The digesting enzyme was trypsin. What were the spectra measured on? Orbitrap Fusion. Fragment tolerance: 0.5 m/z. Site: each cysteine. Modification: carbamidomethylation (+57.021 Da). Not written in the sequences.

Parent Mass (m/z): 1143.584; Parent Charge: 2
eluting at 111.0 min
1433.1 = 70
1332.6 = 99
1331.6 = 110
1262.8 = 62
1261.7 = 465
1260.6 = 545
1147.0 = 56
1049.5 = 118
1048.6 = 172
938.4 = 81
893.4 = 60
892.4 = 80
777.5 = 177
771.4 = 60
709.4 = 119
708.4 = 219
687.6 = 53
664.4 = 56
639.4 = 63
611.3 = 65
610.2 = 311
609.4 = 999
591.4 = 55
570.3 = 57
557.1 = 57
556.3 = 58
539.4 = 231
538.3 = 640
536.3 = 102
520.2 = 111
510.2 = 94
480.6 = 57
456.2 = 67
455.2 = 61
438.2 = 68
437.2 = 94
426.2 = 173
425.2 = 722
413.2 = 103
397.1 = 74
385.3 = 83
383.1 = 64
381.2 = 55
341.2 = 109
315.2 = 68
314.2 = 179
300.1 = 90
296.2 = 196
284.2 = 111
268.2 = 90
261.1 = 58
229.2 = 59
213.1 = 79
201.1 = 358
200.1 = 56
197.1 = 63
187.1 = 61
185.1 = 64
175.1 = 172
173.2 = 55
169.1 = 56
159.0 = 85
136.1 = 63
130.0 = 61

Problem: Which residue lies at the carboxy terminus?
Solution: Arginine, R.

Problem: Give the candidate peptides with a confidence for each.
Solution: QLAELAVETAPDGVDLQVFDR 0.99

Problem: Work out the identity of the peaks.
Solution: y1 = 175.1 | y3 = 437.2 | y4 = 536.3 | y5 = 664.4 | y6 = 777.5 | y7 = 892.4 | y9 = 1048.6 | y11 = 1260.6 | y12 = 1331.6 | b3-NH3 = 296.2 | b4-NH3 = 425.2 | b5-NH3 = 538.3 | b6-NH3 = 609.4 | b7-NH3 = 708.4 | b9-NH3 = 938.4 | b4-NH3 13C = 426.2 | b5-NH3 13C = 539.4 | b6-NH3 13C = 610.2 | b7-NH3 13C = 709.4 | y9 13C = 1049.5 | y11 13C = 1261.7 | y12 13C = 1332.6

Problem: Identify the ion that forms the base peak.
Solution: Peak at m/z 609.4, assigned b6-NH3: the first 6 residues (QLAELA), charge 1+ after loss of ammonia.

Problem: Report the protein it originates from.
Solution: NADPH-dependent FMN reductase (MSMEI_0987, I7FIU5), residues 21 to 41.

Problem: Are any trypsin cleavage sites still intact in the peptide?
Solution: None present.